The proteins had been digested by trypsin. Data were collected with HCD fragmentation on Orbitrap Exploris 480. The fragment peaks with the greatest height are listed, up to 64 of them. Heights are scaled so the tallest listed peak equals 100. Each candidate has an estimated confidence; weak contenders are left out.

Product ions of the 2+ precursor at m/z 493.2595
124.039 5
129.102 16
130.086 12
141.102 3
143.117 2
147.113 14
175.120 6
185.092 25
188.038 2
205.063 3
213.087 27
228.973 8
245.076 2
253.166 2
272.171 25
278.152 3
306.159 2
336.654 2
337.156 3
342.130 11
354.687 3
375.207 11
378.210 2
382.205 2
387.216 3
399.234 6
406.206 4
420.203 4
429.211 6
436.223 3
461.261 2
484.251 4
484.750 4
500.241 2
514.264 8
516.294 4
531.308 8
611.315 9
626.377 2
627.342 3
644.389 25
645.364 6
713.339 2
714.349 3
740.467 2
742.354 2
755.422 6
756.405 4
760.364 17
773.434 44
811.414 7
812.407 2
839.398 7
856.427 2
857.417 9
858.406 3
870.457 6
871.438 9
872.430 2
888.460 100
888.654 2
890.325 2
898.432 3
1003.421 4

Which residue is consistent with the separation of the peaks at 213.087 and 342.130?
For a gap of 129.043, the match is glutamate (E), with residue mass 129.043.

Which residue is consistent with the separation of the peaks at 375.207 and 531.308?
Taking the difference yields 156.101, in agreement with arginine (R), residue mass 156.101.

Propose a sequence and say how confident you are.
PDELRPMK (99%)

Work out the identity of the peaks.
y1-H2O 129.102
y1-NH3 130.086
y1 147.113
a2 185.092
b2 213.087
int(DE) 245.076
y2 278.152
b5++ 306.159
b3 342.130
b6++ 354.687
y3 375.207
y6-H2O++ 378.210
y6++ 387.216
int(ELR) 399.234
b7++ 420.203
y7-NH3++ 436.223
parent-H2O++ 484.251
parent-NH3++ 484.750
int(DELR) 514.264
y4 531.308
b5 611.315
y5 644.389
y6-H2O 755.422
y6-NH3 756.405
y6 773.434
a7 811.414
b7 839.398
y7-H2O 870.457
y7-NH3 871.438
y7 888.460

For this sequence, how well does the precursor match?
By calculation the m/z is 493.2604, which means an error of -1.8 ppm.

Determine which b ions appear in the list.
b2, b3, b5, b6 and b7.

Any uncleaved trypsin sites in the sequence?
No.